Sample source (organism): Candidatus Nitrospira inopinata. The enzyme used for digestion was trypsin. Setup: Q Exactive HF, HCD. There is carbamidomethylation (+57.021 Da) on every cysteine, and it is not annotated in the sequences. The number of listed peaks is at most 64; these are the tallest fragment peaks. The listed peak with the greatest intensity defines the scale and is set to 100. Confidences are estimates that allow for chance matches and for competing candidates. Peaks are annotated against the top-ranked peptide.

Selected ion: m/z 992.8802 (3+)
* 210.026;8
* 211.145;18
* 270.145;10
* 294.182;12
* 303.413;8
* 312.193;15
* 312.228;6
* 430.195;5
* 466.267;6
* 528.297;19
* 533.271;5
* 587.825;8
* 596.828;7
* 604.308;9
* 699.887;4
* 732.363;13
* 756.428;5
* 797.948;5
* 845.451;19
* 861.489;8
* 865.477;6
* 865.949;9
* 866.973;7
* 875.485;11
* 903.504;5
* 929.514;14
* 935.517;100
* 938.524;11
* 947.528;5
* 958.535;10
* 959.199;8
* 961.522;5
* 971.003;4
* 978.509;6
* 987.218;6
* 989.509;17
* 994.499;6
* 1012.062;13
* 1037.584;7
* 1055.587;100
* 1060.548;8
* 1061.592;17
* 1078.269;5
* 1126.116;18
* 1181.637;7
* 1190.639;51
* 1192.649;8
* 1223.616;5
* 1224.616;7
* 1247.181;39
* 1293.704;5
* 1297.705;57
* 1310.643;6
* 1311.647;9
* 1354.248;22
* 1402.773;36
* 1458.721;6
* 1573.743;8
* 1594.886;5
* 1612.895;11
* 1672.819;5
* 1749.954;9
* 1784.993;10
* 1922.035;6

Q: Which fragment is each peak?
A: 211.15 = internal PL, 270.15 = b3, 294.18 = internal PLT-18, 312.19 = internal PLT, 466.27 = b5-18, 528.30 = y10^2, 533.27 = y5, 587.83 = y11-18^2, 596.83 = y11^2, 604.31 = y6, 732.36 = y7, 845.45 = y8, 929.51 = y17-18^2, 935.52 = y25^3, 938.52 = y17^2, 958.54 = y9, 959.20 = y26^3, 961.52 = b17^2, 1012.06 = y18^2, 1037.58 = y10-18, 1055.59 = y10, 1061.59 = y19^2, 1126.12 = y20^2, 1181.64 = y21-18^2, 1190.64 = y21^2, 1192.65 = y11, 1247.18 = y22^2, 1293.70 = y12, 1297.71 = y23^2, 1354.25 = y24^2, 1402.77 = y25^2, 1784.99 = b16, 1922.04 = b17

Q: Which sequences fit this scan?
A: TAPLTIEEVFARIELTHPLLQATGAER
Assignment confidence: high